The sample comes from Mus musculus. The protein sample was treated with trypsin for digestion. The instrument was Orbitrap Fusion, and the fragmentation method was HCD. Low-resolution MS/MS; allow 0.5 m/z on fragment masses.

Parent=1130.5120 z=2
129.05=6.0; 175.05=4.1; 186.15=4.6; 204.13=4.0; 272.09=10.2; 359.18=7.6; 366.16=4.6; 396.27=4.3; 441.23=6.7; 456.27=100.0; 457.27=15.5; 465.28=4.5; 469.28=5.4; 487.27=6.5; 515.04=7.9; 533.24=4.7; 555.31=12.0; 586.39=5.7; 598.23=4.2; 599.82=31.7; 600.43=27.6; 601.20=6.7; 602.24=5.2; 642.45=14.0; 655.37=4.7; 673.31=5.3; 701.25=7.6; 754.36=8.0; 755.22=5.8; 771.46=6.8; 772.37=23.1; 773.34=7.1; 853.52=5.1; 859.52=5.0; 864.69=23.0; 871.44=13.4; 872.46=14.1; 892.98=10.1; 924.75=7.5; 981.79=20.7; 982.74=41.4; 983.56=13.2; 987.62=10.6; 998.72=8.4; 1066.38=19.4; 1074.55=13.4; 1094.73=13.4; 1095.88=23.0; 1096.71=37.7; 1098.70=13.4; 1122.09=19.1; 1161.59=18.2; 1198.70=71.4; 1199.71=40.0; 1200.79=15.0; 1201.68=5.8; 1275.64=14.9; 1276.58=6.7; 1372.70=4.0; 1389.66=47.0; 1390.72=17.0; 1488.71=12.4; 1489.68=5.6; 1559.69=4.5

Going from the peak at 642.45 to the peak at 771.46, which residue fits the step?
Observed 129.01, residue mass 129.04, matched to glutamate (E).

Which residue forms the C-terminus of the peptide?
The residue is arginine (R).

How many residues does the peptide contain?
Peptide length = 23 residues.

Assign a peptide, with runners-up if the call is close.
#1 VGECSGPAAVNNSSDTESVPSPR | 99%

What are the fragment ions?
129.05 is a2, 175.05 is y1, 272.09 is y2, 359.18 is y3, 456.27 is y4, 457.27 is y4 13C, 533.24 is b6, 555.31 is y5, 642.45 is y6, 673.31 is a8, 701.25 is b8, 771.46 is y7, 772.37 is b9, 773.34 is b9 13C, 853.52 is b10-H2O, 864.69 is y17^2+, 871.44 is b10, 872.46 is y8, 892.98 is y18^2+, 987.62 is y9, 1074.55 is y10, 1161.59 is y11, 1275.64 is y12, 1276.58 is y12 13C, 1372.70 is y13-NH3, 1389.66 is y13, 1390.72 is y13 13C, 1488.71 is y14, 1489.68 is b16, 1559.69 is y15

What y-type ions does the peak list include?
y1, y2, y3, y4, y5, y6, y7, y8, y9, y10, y11, y12, y13, y14, y15, y17 and y18.